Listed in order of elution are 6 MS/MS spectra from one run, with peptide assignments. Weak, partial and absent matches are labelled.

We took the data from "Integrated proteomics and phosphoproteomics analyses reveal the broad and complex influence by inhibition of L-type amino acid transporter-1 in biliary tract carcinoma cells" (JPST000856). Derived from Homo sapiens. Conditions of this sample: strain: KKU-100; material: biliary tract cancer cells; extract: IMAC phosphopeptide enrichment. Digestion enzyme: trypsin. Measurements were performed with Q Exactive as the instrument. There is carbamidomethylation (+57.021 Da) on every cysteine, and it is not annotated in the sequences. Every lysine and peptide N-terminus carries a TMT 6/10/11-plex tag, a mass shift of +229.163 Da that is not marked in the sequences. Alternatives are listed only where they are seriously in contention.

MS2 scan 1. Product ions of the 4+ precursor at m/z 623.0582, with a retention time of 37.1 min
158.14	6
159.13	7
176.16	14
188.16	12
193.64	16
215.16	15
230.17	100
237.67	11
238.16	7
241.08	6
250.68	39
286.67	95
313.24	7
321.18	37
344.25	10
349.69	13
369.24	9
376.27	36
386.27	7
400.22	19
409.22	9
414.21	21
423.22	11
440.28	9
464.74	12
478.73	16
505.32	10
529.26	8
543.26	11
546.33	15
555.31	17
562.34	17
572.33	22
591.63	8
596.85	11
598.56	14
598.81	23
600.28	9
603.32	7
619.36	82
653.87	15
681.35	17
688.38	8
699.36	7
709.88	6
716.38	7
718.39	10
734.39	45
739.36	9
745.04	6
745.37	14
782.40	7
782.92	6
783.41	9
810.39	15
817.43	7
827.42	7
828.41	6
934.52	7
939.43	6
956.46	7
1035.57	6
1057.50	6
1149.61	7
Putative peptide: RADS(+79.97)GEEENTKNGGEK picked at isotope +1
Estimated confidence: secure, 99%
Next best: none
Fragment matches:
| m/z | ion |
|---|---|
| 376.27 | y1 |
| 505.32 | y2 |
| 562.34 | y3 |
| 619.36 | y4 |
| 386.27 | b1 |
| 193.64 | b1^2 |
| 572.33 | b3 |
| 286.67 | b3^2 |
| 716.38 | y5-NH3 |
| 440.28 | b2-NH3 |
| 555.31 | b3-NH3 |
| 321.18 | b4-H3PO4^2 |
| 349.69 | b5-H3PO4^2 |
| 827.42 | b6-H3PO4 |
| 414.21 | b6-H3PO4^2 |
| 956.46 | b7-H3PO4 |
| 478.73 | b7-H3PO4^2 |
| 543.26 | b8-H3PO4^2 |
| 600.28 | b9-H3PO4^2 |
| 230.17 | cleaved tag |

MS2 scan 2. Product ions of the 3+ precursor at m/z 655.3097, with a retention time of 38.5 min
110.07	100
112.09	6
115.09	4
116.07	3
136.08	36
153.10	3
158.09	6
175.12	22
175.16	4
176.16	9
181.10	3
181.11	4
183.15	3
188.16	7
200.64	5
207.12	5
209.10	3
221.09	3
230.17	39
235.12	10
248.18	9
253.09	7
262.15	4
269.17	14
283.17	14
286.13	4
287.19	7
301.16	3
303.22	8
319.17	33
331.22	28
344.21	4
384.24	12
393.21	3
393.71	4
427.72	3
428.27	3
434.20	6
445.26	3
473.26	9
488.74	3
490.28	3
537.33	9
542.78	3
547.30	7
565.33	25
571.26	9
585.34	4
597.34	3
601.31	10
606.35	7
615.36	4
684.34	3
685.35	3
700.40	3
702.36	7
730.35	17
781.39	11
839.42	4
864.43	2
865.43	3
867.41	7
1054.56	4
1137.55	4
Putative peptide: TPHYGS(+79.97)QTPLHDGSR picked at isotope +2
Estimated confidence: favoured, 65%
Next best: TPHYGSQT(+79.97)PLHDGSR picked at isotope +2 - outside chance, 30%
Fragment matches, taking the likeliest candidate:
| m/z | ion |
|---|---|
| 175.12 | y1 |
| 262.15 | y2 |
| 319.17 | y3 |
| 434.20 | y4 |
| 571.26 | y5 |
| 286.13 | y5^2 |
| 684.34 | y6 |
| 781.39 | y7 |
| 331.22 | b1 |
| 428.27 | b2 |
| 565.33 | b3 |
| 283.17 | b3^2 |
| 393.21 | b5^2 |
| 158.09 | y1-NH3 |
| 301.16 | y3-H2O |
| 864.43 | y8-H2O |
| 427.72 | b6-H3PO4^2 |
| 303.22 | a1 |
| 537.33 | a3 |
| 207.12 | int PH-CO |
| 221.09 | int YG |
| 235.12 | int PH |
| 253.09 | int HD |
| 110.07 | imm. H |
| 112.09 | imm. R-NH3 |
| 136.08 | imm. Y |
| 230.17 | cleaved tag |
| 393.71 | b5^2 iso1 |
| 685.35 | y6 iso1 |
| 865.43 | y8-H2O iso1 |

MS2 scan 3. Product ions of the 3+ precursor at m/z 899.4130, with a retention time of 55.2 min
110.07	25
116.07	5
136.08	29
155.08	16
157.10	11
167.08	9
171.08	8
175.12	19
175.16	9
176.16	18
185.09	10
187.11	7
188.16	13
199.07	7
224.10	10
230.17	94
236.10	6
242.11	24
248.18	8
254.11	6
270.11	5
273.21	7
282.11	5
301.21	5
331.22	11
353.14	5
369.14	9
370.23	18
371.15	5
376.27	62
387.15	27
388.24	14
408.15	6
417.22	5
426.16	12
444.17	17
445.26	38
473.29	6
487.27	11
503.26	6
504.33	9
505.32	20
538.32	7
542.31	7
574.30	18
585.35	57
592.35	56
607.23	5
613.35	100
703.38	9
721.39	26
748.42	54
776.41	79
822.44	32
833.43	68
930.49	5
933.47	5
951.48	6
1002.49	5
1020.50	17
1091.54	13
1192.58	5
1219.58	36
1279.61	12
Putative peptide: TGGPAYGPSSDVSTAS(+79.97)ETESEK picked at isotope +1
Estimated confidence: secure, 98%
Next best: none
Fragment matches:
| m/z | ion |
|---|---|
| 376.27 | y1 |
| 505.32 | y2 |
| 592.35 | y3 |
| 721.39 | y4 |
| 822.44 | y5 |
| 951.48 | y6 |
| 331.22 | b1 |
| 388.24 | b2 |
| 445.26 | b3 |
| 542.31 | b4 |
| 613.35 | b5 |
| 776.41 | b6 |
| 833.43 | b7 |
| 930.49 | b8 |
| 1219.58 | b11 |
| 703.38 | y4-H2O |
| 933.47 | y6-H2O |
| 1020.50 | y7-H3PO4 |
| 1091.54 | y8-H3PO4 |
| 1192.58 | y9-H3PO4 |
| 1279.61 | y10-H3PO4 |
| 370.23 | b2-H2O |
| 585.35 | a5 |
| 748.42 | a6 |
| 155.08 | int GP |
| 157.10 | int PS-CO |
| 167.08 | int PS-H2O |
| 185.09 | int PS |
| 187.11 | int VS |
| 224.10 | int GPS-H2O |
| 242.11 | int GPS |
| 387.15 | int PSSD |
| 136.08 | imm. Y |
| 230.17 | cleaved tag |

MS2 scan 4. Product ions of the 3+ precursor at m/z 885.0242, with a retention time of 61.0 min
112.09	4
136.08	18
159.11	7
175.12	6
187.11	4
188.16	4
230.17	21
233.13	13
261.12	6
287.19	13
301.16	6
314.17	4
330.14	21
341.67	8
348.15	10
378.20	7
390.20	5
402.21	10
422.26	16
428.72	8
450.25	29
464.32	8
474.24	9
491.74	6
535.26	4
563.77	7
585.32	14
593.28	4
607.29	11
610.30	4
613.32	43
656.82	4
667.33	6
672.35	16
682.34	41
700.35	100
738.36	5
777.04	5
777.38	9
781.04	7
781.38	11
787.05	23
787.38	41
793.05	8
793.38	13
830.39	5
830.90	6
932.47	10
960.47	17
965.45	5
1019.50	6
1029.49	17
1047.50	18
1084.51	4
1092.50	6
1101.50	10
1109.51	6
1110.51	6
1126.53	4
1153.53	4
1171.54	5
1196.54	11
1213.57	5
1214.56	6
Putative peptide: GYYSPYSVSGS(+79.97)GS(+79.97)TAGSRTGS(+79.97)R
Estimated confidence: outside chance, 25%
Next best: GYYSPYSVSGSGS(+79.97)T(+79.97)AGSRTGS(+79.97)R - outside chance, 20%; GYYSPYSVSGS(+79.97)GST(+79.97)AGSRTGS(+79.97)R - outside chance, 20%; GYYSPYSVSGS(+79.97)GS(+79.97)TAGSRT(+79.97)GSR - outside chance, 5%
Fragment matches, taking the likeliest candidate:
| m/z | ion |
|---|---|
| 175.12 | y1 |
| 287.19 | b1 |
| 450.25 | b2 |
| 613.32 | b3 |
| 700.35 | b4 |
| 960.47 | b6 |
| 1047.50 | b7 |
| 301.16 | y3-H3PO4 |
| 402.21 | y4-H3PO4 |
| 682.34 | b4-H2O |
| 1029.49 | b7-H2O |
| 422.26 | a2 |
| 585.32 | a3 |
| 672.35 | a4 |
| 932.47 | a6 |
| 1019.50 | a7 |
| 159.11 | int SV-CO |
| 187.11 | int SV |
| 233.13 | int PY-CO |
| 261.12 | int PY |
| 330.14 | int YSP-H2O |
| 348.15 | int YSP |
| 112.09 | imm. R-NH3 |
| 136.08 | imm. Y |
| 230.17 | cleaved tag |

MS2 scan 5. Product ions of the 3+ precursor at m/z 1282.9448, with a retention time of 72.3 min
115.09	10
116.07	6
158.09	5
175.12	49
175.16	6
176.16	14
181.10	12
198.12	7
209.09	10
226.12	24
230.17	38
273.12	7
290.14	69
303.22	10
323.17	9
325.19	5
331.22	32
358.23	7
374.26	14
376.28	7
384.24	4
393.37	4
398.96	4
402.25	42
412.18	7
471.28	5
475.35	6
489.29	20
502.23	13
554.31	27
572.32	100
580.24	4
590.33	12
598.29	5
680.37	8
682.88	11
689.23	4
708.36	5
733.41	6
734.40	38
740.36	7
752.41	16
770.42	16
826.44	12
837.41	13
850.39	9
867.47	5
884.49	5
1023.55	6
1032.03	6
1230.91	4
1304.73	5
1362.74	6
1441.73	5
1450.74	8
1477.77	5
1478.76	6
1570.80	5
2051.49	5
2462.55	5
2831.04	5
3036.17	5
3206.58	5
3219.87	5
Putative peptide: TASTPT(+79.97)PPQT(+79.97)GGGLEPQAN(+0.98)GETPQVAVIVRPDDR
Estimated confidence: probable, 85%
Next best: none
Fragment matches:
| m/z | ion |
|---|---|
| 175.12 | y1 |
| 290.14 | y2 |
| 502.23 | y4 |
| 682.88 | y12^2 |
| 733.41 | y13^2 |
| 826.44 | y15^2 |
| 1032.03 | y19^2 |
| 331.22 | b1 |
| 402.25 | b2 |
| 489.29 | b3 |
| 590.33 | b4 |
| 158.09 | y1-NH3 |
| 273.12 | y2-NH3 |
| 384.24 | b2-H2O |
| 471.28 | b3-H2O |
| 572.32 | b4-H2O |
| 770.42 | b6-H3PO4 |
| 850.39 | b6-H2O |
| 867.47 | b7-H3PO4 |
| 303.22 | a1 |
| 374.26 | a2 |
| 198.12 | int PQ-CO |
| 226.12 | int PQ |
| 323.17 | int PPQ |
| 325.19 | int PQV |
| 412.18 | int PQAN(+0.98) |
| 230.17 | cleaved tag |

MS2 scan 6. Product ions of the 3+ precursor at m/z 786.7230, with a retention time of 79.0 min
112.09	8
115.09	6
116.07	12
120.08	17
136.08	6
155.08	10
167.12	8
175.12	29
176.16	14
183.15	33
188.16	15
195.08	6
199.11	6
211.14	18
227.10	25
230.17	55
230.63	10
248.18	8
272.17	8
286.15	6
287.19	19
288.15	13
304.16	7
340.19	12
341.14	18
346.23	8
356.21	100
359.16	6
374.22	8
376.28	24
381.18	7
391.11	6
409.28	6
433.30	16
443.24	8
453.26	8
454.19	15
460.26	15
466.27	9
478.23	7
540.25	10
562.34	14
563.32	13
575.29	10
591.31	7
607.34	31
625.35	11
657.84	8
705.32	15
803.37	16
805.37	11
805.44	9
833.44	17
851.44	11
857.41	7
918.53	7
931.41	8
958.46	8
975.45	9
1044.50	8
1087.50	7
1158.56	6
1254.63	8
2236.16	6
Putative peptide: GS(+79.97)PPGPELPIETALDDRER
Estimated confidence: secure, 99%
Next best: none
Fragment matches:
| m/z | ion |
|---|---|
| 175.12 | y1 |
| 304.16 | y2 |
| 460.26 | y3 |
| 230.63 | y3^2 |
| 575.29 | y4 |
| 288.15 | y4^2 |
| 657.84 | y11^2 |
| 287.19 | b1 |
| 454.19 | b2 |
| 705.32 | b5 |
| 931.41 | b7 |
| 1044.50 | b8 |
| 1254.63 | b10 |
| 286.15 | y2-H2O |
| 443.24 | y3-NH3 |
| 857.41 | y7-NH3 |
| 958.46 | y8-NH3 |
| 1087.50 | y9-NH3 |
| 356.21 | b2-H3PO4 |
| 453.26 | b3-H3PO4 |
| 607.34 | b5-H3PO4 |
| 833.44 | b7-H3PO4 |
| 155.08 | int PG |
| 183.15 | int LP-CO |
| 199.11 | int PE-CO |
| 211.14 | int LP |
| 227.10 | int PE |
| 340.19 | int PEL |
| 381.18 | int PGPE |
| 478.23 | int PPGPE |
| 591.31 | int PPGPEL |
| 625.35 | int PIETAL |
| 112.09 | imm. R-NH3 |
| 230.17 | cleaved tag |